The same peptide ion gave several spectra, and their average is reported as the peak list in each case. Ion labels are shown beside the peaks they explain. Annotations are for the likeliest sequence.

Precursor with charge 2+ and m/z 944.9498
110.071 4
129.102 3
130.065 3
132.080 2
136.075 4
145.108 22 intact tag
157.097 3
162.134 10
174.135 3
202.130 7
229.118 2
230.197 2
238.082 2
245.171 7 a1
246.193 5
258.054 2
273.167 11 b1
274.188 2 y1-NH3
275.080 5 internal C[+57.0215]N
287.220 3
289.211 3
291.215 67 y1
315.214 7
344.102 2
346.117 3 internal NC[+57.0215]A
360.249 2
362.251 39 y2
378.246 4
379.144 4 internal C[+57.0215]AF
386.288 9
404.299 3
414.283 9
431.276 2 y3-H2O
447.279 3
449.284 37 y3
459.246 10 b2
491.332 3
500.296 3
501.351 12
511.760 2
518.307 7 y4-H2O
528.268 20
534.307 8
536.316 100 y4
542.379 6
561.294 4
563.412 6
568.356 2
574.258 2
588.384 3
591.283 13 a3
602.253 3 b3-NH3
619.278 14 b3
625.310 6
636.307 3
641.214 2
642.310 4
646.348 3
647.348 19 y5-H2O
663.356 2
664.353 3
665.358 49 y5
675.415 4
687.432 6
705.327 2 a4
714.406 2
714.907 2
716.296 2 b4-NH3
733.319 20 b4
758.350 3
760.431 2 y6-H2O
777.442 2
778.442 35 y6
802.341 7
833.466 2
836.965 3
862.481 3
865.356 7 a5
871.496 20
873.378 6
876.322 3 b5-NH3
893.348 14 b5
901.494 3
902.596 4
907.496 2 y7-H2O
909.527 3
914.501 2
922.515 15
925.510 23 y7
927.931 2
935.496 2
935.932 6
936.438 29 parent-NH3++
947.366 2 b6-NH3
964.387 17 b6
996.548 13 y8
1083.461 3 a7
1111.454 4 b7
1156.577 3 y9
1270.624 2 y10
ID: [+144.1021]-QWC[+57.0215]NC[+57.0215]AFLESSAK[+144.1021]
Confidence in the match: 0.99
Competing matches: none
PTMs: an iTRAQ 4-plex tag on the N-terminus, carbamidomethylation on C3, carbamidomethylation on C5 and an iTRAQ 4-plex tag on K13
Formula: C76[13C]6H125N21[15N]2O24S2
Calculated mass: 1887.8851 Da
Explained intensity: 67%
Backbone bonds with an ion: 12 of 12
Order not fixed by the main ion series: none

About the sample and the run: The material is from Plasmodium falciparum. Precursor fragmentation: HCD.